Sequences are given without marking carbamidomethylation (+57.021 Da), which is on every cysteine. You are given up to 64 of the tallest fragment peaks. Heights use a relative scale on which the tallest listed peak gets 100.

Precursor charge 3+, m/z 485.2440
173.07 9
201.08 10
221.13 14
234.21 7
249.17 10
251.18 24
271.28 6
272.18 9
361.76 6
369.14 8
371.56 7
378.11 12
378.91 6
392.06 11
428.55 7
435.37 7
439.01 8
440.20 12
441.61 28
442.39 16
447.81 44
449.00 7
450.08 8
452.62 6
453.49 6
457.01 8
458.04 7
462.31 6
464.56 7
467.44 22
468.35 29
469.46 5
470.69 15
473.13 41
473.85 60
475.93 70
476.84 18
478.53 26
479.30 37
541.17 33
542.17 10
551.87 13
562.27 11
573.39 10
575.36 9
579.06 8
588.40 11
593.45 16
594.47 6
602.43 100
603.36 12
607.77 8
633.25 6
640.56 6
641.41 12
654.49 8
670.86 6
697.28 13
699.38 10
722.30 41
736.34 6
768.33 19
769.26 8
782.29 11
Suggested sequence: LHTSMETLTQHR [secure]
PTMs: none
Elemental formula: C60H100N20O20S
Precursor error: -2.9 ppm
Bonds covered: 8 of 11
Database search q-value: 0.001
Order taken from the database: S4-E6, Q10-H11
Matched peaks: 251.18 -> b2+ | 271.28 -> y4++ | 378.11 -> y6++ | 440.20 -> y3+ | 447.81 -> y11+++ | 479.30 -> p-H2O+++ | 541.17 -> y4+ | 542.17 -> y4+ 13C | 551.87 -> y9++ | 602.43 -> y10++ | 640.56 -> b11++ | 654.49 -> y5+ | 670.86 -> y11++ | 699.38 -> b6+ | 782.29 -> b7-H2O+

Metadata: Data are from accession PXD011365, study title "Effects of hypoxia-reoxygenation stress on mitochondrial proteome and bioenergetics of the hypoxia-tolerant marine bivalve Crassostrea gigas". The sample is from Magallana gigas. Experimental condition: material: gill mitochondria; extract: phosphoprotein-enriched mitochondrial proteins. Digestion: trypsin. Fragment m/z values are accurate only to about 0.5.